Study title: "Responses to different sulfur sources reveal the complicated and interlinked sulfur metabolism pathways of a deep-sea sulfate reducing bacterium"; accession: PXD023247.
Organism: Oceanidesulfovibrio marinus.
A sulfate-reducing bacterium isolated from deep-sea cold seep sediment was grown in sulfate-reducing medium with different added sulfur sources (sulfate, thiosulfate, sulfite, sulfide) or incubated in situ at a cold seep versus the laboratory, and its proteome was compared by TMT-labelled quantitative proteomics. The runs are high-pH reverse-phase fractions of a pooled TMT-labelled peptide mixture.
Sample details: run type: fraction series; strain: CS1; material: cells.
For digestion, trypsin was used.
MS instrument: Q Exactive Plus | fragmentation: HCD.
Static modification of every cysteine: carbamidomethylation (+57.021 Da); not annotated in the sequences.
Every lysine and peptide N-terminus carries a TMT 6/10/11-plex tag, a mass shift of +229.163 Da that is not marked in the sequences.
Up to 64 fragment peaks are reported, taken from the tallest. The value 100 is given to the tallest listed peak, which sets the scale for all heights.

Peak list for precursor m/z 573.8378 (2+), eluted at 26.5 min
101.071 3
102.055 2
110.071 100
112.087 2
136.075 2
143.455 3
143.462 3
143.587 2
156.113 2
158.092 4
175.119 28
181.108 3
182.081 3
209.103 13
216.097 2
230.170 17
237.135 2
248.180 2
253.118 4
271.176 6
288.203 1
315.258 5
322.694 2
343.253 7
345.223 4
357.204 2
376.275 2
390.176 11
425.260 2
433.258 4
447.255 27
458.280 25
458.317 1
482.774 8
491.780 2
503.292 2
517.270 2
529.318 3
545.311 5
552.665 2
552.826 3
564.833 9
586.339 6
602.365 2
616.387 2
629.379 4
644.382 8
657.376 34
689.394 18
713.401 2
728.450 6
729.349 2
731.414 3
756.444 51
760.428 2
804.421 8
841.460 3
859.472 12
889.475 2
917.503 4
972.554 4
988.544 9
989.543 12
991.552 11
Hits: {"LDSVSQIR": "99%"}
Formula: C46[13C]4H88N13[15N]O16
Share of listed intensity explained: 33%
Backbone bonds with an ion: 7 of 7
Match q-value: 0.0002
Taxon: Oceanidesulfovibrio marinus
Stretches of unproven order: none
Assignments: 175.12 [y1] | 288.20 [y2] | 503.29 [y4] | 602.37 [y5] | 689.39 [y6] | 804.42 [y7] | 343.25 [b1] | 458.28 [b2] | 545.31 [b3] | 644.38 [b4] | 731.41 [b5] | 859.47 [b6] | 972.55 [b7] | 158.09 [y1-NH3] | 271.18 [y2-NH3] | 713.40 [b5-H2O] | 841.46 [b6-H2O] | 315.26 [a1] | 616.39 [a4] | 564.83 [precursor-H2O^2] | 101.07 [imm Q] | 112.09 [imm R-NH3] | 230.17 [cleaved tag]